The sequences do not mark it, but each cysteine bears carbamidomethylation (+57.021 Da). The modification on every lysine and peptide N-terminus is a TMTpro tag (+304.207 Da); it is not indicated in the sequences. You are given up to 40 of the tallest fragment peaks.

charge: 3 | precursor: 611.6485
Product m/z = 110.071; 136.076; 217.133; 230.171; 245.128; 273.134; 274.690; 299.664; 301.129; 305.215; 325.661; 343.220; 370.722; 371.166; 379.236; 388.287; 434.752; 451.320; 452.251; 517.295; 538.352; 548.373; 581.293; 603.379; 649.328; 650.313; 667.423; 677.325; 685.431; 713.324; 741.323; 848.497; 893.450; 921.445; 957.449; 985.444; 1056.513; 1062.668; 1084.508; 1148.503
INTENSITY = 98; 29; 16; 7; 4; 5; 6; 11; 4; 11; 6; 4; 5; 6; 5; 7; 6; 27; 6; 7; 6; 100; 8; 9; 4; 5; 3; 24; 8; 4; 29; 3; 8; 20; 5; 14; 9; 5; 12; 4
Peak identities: 451.320 is y1; 548.373 is y2; 274.690 is y2 2+; 685.431 is y3; 343.220 is y3 2+; 848.497 is y4; 452.251 is b1; 581.293 is b2; 741.323 is b3; 985.444 is b5; 1148.503 is b6; 667.423 is y3-H2O; 517.295 is b2-CH4SO; 677.325 is b3-CH4SO; 921.445 is b5-CH4SO; 1084.508 is b6-CH4SO; 713.324 is a3; 957.449 is a5; 217.133 is int PF-CO; 245.128 is int PF; 273.134 is int YH-CO; 301.129 is int YH; 110.071 is H immonium; 136.076 is Y immonium; 305.215 is whole tag
Possible sequences:
#1 M(+15.99)ECPFYHPK	99%
Molecular formula: C71[13C]14H127N15[15N]4O21S2 | Calculated mass: 1831.9246 Da | Precursor mass error: -0.5 ppm | Precursor neutral mass: 1831.924 Da | Stretches of unproven order: P4-F5

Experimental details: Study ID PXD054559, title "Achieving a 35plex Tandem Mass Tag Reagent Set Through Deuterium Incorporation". Sample source (organism): Homo sapiens. Conditions of this sample: material: cells. Peptides were generated by digestion with trypsin. For these spectra the fragmentation method was HCD.